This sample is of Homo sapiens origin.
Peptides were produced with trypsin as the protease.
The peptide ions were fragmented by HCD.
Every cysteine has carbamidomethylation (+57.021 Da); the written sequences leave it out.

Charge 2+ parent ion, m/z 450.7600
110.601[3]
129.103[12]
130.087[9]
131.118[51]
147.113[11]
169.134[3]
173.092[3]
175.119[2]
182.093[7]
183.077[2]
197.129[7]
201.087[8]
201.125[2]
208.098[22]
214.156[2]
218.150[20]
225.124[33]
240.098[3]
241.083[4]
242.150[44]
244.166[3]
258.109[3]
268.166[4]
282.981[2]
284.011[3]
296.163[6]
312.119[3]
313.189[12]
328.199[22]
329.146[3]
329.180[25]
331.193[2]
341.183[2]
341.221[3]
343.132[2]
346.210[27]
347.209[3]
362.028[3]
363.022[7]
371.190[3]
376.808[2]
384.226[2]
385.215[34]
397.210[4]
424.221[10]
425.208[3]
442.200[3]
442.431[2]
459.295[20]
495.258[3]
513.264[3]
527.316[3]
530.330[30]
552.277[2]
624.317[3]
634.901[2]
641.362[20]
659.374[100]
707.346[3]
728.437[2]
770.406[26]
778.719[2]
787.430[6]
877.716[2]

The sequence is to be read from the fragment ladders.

Neutral precursor mass: 899.505 Da, from m/z 450.7600 at charge 2+.

y series, C-terminal residue first, counted from water plus a proton (19.018):
y1 147.113: +128.095 = K
y2 218.150: +71.037 = A
y3 346.210: +128.060 = Q
y4 459.295: +113.085 = L/I
y5 530.330: +71.035 = A
y6 659.374: +129.044 = maybe E
y7 787.430: +128.056 = Q
From the last y ion to the intact peptide (MH+): 113.08 = L/I

b ladder (N-terminus first), start = proton (1.007):
b2 242.150: +241.143 = maybe L/I + Q; order not shown
b3 371.190: +129.040 = maybe E

That gives LQ[129.040]ALQAK; these steps do not settle the rest. I and L are not distinguished.

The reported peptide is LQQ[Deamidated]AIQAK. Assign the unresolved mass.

Q[Deamidated] accounts for the 129.040 gap (calc. 129.043).
Whole peptide: calculated 899.508 Da, measured 899.505.

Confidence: fairly confident
Fragment annotation: 147.113: y1 | 218.150: y2 | 346.210: y3 | 459.295: y4 | 530.330: y5 | 659.374: y6 | 787.430: y7 | 242.150: b2 | 371.190: b3 | 129.103: y1-H2O | 130.087: y1-NH3 | 201.125: y2-NH3 | 328.199: y3-H2O | 329.180: y3-NH3 | 770.406: y7-NH3 | 225.124: b2-NH3 | 424.221: b4-H2O | 425.208: b4-NH3 | 214.156: a2 | 173.092: int. Q[Deamidated]A-CO | 201.087: int. Q[Deamidated]A | 258.109: int. QQ[Deamidated] | 313.189: int. AIQ | 329.146: int. QQ[Deamidated]A | 384.226: int. AIQA